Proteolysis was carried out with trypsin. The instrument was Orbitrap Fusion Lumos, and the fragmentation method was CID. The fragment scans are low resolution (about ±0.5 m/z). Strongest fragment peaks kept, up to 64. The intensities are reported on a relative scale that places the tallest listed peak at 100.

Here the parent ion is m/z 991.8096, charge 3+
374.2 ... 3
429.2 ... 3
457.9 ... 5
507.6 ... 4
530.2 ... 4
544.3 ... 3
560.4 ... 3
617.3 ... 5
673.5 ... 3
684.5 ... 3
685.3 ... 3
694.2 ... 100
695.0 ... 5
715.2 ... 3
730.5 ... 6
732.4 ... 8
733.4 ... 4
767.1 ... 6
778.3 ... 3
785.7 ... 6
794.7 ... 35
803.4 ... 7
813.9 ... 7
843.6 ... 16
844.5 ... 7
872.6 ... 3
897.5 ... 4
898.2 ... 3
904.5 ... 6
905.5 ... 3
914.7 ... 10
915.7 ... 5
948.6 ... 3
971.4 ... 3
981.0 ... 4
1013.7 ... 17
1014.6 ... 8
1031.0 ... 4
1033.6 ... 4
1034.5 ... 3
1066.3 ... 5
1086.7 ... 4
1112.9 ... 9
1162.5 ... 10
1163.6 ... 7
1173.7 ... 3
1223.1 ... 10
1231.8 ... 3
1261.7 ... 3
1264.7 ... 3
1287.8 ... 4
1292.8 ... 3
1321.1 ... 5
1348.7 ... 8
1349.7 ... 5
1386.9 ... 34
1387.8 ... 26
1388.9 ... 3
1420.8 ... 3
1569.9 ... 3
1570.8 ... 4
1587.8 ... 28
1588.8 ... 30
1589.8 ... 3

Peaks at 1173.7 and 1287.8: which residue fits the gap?
That is a gap of 114.1, so it matches asparagine (N) (residue mass 114.0).

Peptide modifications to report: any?
Yes. Present: a TMT 6/10/11-plex tag on the N-terminus, carbamidomethylation on C10 and carbamidomethylation on C26.

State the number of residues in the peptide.
Number of residues: 27.

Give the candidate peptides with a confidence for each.
[TMT6plex]-SAGDLGIAVC[Carbamidomethyl]NVPAASVEETADSTLC[Carbamidomethyl]H
Certainty: very high

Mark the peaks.
694.2 [b(12)(2+)], 794.7 [y(15)(2+)], 1386.9 [b(12)], 1588.8 [y(15) isotope], 1587.8 [y(15)], 1387.8 [b(12) isotope], 1013.7 [b(9)], 843.6 [b(7)], 1162.5 [y(10)], 914.7 [b(8)], 1223.1 [b(23)(2+)], 1112.9 [b(21)-18(2+)], 1014.6 [b(9) isotope], 732.4 [y(6)], 1348.7 [y(12)], 1163.6 [y(10) isotope], 844.5 [b(7) isotope], 803.4 [y(7)], 730.5 [b(6)], 904.5 [y(8)], 1349.7 [y(12) isotope], 617.3 [y(5)], 915.7 [b(8) isotope], 1287.8 [b(11)], 1033.6 [y(9)], 981.0 [y(18)(2+)], 733.4 [y(6) isotope], 1173.7 [b(10)], 673.5 [b(5)], 1034.5 [y(9) isotope], 560.4 [b(4)], 1261.7 [y(11)], 905.5 [y(8) isotope], 429.2 [y(3)]

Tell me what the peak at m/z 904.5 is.
m/z 904.5 is due to y(8), that is, the last 8 residues (TADSTLCH), charge 1+.